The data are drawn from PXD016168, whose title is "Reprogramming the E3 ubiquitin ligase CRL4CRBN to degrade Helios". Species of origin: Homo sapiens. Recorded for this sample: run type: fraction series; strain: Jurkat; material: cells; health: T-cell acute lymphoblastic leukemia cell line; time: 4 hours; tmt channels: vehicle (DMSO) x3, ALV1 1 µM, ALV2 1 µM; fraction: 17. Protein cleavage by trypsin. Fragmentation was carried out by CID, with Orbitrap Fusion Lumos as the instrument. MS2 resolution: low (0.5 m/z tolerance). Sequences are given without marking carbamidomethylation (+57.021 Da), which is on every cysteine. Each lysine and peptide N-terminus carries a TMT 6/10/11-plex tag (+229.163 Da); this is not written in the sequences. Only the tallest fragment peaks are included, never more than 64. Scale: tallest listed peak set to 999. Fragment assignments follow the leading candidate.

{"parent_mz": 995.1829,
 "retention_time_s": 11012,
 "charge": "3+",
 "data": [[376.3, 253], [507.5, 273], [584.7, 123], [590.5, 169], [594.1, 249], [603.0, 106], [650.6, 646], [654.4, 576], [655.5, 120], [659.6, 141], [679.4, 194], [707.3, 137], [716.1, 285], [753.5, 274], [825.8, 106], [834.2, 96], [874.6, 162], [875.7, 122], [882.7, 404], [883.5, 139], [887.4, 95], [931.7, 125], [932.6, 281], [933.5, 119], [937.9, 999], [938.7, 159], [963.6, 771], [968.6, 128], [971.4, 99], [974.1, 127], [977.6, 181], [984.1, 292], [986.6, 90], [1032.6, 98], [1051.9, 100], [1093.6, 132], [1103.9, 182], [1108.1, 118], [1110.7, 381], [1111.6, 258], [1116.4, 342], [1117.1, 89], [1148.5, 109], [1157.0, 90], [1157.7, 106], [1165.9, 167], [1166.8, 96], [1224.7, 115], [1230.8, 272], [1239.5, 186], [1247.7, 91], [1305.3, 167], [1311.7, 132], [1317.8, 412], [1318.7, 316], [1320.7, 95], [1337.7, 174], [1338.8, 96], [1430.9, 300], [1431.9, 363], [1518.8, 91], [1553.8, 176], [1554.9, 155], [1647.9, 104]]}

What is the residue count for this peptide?
Peptide length = 23 residues.

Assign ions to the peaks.
y1 = 376.3, y2 = 507.5, b11-H2O++ = 650.6, y3 = 654.4, y3 isotope = 655.5, b11++ = 659.6, b12++ = 716.1, y4 = 753.5, y12++ = 834.2, b6 = 874.6, y5 = 882.7, b7 = 931.7, b16++ = 937.9, b8 = 1032.6, b18++ = 1051.9, y7-NH3 = 1093.6, y7 = 1110.7, y7 isotope = 1111.6, b19++ = 1116.4, b20++ = 1165.9, b21++ = 1239.5, b11 = 1317.8, b11 isotope = 1318.7, y9-NH3 = 1320.7, y9 = 1337.7, y9 isotope = 1338.8, b12 = 1430.9, y11 = 1553.8, y11 isotope = 1554.9

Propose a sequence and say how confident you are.
#1 VANCSLGTATIISENLNNEVM(+15.99)MK (0.85)
#2 VANCSLGTATIISENLNNEVMM(+15.99)K (0.15)

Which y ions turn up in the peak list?
y1, y2, y3, y4, y5, y7, y9, y11 and y12.

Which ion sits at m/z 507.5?
m/z: 507.5 | Ion: y2 | Description: the last 2 residues (MK), charge 1+

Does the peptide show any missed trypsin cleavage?
No.

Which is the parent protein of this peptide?
Rab11 family-interacting protein 1 (RAB11FIP1, Q6WKZ4), residues 1189 to 1211.